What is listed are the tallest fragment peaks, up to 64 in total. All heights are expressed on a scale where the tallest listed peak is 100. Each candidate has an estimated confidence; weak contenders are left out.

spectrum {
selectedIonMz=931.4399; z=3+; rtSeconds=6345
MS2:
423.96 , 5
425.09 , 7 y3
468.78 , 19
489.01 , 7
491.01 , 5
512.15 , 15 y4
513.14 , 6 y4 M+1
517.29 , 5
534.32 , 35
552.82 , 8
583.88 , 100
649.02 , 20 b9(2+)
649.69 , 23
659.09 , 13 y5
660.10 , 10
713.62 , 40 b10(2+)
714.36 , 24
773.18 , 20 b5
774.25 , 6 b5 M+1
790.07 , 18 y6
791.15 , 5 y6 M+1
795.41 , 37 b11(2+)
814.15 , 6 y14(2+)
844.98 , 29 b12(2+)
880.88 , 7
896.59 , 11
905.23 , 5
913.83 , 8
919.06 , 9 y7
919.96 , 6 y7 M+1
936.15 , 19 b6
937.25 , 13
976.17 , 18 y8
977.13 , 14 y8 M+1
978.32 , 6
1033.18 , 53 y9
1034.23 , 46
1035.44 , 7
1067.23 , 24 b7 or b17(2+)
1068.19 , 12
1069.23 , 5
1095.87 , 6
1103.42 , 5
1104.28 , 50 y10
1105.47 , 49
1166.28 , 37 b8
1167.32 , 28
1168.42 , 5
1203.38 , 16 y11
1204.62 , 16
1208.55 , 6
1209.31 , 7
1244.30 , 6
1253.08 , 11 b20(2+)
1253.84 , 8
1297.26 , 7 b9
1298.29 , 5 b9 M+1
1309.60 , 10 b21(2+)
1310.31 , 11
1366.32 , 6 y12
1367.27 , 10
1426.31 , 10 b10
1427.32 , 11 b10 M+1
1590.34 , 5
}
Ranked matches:
1) [TMT6plex]-DNSNLYMVMEYVAGGEMFSHLR | 0.99
PTMs: a TMT 6/10/11-plex tag on the N-terminus; Chemical formula: C119[13C]4H187N30[15N]O37S3; Calculated monoisotopic mass: 2791.2971 Da; Precursor error: +0.3 ppm; Share of listed intensity explained: 50%; Bonds covered: 16 of 21; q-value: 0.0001; Source protein: cAMP-dependent protein kinase catalytic subunit alpha (Prkaca, P05132); Location: 113-134; Protein's organism: Mus musculus; Residues the ladder does not order: D1-L5, M7-V8

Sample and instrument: Organism of origin: Mus musculus. Enzymatic digestion was performed using trypsin. The spectra were recorded with CID fragmentation. Fragment masses are of low resolution, good to about 0.5 m/z.